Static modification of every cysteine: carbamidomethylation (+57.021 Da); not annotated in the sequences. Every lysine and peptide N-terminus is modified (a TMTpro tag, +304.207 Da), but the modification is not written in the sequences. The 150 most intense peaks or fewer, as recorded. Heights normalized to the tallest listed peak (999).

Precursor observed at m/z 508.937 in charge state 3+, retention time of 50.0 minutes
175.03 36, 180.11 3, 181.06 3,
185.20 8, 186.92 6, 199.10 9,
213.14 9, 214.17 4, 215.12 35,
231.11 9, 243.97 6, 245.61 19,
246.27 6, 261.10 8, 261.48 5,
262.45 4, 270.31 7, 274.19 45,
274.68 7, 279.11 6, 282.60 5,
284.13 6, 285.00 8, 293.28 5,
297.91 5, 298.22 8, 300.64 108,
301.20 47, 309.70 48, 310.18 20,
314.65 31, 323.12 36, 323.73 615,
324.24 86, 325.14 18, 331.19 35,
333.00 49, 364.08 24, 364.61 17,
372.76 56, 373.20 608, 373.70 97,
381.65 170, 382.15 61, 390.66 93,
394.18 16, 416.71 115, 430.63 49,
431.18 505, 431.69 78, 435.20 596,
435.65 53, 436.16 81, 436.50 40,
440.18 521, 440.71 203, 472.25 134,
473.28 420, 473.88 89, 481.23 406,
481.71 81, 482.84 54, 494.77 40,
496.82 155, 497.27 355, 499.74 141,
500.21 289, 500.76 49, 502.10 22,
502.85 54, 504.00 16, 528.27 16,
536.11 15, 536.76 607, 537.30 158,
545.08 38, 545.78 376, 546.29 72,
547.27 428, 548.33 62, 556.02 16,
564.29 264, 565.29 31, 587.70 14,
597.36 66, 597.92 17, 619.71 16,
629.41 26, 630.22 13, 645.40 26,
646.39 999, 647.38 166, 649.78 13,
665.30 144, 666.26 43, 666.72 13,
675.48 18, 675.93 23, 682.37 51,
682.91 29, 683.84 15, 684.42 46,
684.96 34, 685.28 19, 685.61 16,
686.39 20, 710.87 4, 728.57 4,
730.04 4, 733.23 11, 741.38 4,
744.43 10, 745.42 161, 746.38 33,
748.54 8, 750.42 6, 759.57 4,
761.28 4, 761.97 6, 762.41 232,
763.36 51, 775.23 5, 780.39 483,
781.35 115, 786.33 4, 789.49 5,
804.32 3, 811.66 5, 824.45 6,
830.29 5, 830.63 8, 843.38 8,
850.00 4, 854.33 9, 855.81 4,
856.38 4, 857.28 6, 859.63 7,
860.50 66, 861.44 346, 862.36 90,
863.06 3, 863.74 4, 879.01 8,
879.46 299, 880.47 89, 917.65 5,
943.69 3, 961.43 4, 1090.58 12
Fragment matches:
m/z 175.03: y1 +R
m/z 435.20: y3 +PY
m/z 564.29: y4 +E
m/z 665.30: y5 +T
m/z 780.39: y6 +D
m/z 390.66: y6^2+
m/z 879.46: y7 +V
m/z 440.18: y7^2+
m/z 547.27: b3 +ANG
m/z 646.39: b4 +V
m/z 323.73: b4^2+
m/z 745.42: b5 +V
m/z 373.20: b5^2+
m/z 860.50: b6 +D
m/z 481.23: b7^2+ +T
m/z 545.78: b8^2+ +E
m/z 675.93: b10^2+ +PY
m/z 381.65: y6-H2O^2+
m/z 473.28: b2-NH3
m/z 629.41: b4-NH3
m/z 536.76: b8-H2O^2+
m/z 431.18: b6^2+ or y7-H2O^2+
m/z 472.25: b2-H2O or b7-H2O^2+
m/z 548.33: b3 isotope
m/z 565.29: y4 isotope
m/z 630.22: b4-NH3 isotope
m/z 647.38: b4 isotope
m/z 666.26: y5 isotope
m/z 746.38: b5 isotope
m/z 781.35: y6 isotope
m/z 880.47: y7 isotope
Top hit: ANGVVDTEPYR 0.99
Chemical formula: C60[13C]7H106N16[15N]2O22; Calculated mass: 1523.7905 Da; Explained intensity: 65%; Bonds covered: 7 of 10; Protein: Phosphoserine aminotransferase (serC, A0A291QAX7); Protein positions: 328-338; Neutral mass: 1523.789 Da

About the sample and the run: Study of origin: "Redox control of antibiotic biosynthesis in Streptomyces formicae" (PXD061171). Source species: Streptomyces formicae. Sample details: material: whole-cell biomass; medium: SFM agar; time: 5 days growth. Protein cleavage by trypsin. Run on Orbitrap Eclipse, fragmented with CID. Low-resolution MS/MS; allow 0.5 m/z on fragment masses.